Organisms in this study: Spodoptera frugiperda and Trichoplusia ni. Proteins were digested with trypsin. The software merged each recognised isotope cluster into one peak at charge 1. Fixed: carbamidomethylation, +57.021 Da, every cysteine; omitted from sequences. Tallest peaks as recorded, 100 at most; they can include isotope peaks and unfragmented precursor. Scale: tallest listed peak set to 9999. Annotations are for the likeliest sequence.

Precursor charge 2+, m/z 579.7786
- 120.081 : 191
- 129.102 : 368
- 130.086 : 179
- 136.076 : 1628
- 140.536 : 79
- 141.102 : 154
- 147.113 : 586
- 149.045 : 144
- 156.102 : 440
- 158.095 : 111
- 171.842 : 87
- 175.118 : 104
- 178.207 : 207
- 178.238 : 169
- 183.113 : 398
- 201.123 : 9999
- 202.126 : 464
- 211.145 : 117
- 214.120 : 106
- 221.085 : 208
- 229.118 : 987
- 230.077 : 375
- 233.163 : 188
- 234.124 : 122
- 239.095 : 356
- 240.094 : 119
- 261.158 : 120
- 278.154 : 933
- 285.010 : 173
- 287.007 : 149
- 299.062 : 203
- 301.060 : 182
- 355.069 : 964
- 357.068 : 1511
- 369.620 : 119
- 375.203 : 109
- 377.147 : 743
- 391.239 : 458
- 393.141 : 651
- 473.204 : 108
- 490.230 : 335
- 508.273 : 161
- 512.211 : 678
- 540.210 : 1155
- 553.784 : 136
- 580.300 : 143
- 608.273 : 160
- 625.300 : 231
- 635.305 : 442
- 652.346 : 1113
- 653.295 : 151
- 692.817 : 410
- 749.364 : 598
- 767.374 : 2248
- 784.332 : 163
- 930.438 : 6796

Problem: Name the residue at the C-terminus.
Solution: It is lysine (K).

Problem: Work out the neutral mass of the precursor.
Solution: First m/z − 1.00728, then × 2: 1157.543 Da.

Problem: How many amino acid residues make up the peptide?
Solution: Length: 9 residues.

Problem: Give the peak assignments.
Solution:
| m/z | ion |
|---|---|
| 147.113 | y1 +K |
| 278.154 | y2 +M |
| 391.239 | y3 +I |
| 652.346 | y5 +NF |
| 767.374 | y6 +D |
| 930.438 | y7 +Y |
| 229.118 | b2 +DI |
| 129.102 | y1-H2O |
| 130.086 | y1-NH3 |
| 749.364 | y6-H2O |
| 201.123 | a2 |
| 230.077 | int DN |
| 233.163 | int FI-CO |
| 261.158 | int FI |
| 375.203 | int NFI |
| 377.147 | int DNF |
| 393.141 | int YDN |
| 490.230 | int DNFI |
| 540.210 | int YDNF |
| 120.081 | imm. F |
| 136.076 | imm. Y |
| 202.126 | a2 isotope |

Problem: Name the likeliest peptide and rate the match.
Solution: DIYDNFIMK
ID confidence: 99%

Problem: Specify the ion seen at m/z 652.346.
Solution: Identity of m/z 652.346: y5 - the last 5 residues (NFIMK), charge 1+.